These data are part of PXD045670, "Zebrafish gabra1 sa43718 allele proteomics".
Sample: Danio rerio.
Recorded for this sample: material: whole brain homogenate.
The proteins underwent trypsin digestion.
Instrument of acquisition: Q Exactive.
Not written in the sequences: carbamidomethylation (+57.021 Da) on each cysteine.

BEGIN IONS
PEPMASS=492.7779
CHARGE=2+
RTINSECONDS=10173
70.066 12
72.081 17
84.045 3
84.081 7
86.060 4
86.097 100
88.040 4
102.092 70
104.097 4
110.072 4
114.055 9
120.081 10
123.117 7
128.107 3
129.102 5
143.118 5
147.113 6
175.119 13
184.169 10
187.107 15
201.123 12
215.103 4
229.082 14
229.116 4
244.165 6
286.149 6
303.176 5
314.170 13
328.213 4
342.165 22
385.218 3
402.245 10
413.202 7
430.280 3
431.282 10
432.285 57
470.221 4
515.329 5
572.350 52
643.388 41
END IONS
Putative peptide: [+42.0106]-ADLAGLVQR [99%]
Modifications: acetylation on the N-terminus
Precursor mass error: +1.3 ppm
Cleavages seen: 8 of 8
Source protein: Adenylyl cyclase-associated protein (cap1, Q6YBS2)
Position in protein: 2-10
Organism: Danio rerio
Neutral mass: 983.541 Da
Residues the ladder does not order: none
What each peak is: {"86.10": "imm(L/I)", "572.35": "y5", "643.39": "y6", "342.17": "b3", "72.08": "imm(V)", "229.08": "b2", "175.12": "y1", "314.17": "a3", "201.12": "internal DL-CO", "402.25": "y3", "114.06": "b1", "413.20": "b4", "286.15": "y2-NH3", "515.33": "y4", "303.18": "y2", "86.06": "a1", "470.22": "b5", "88.04": "imm(D)", "229.12": "internal DL", "84.05": "imm(Q-NH3)", "385.22": "y3-NH3"}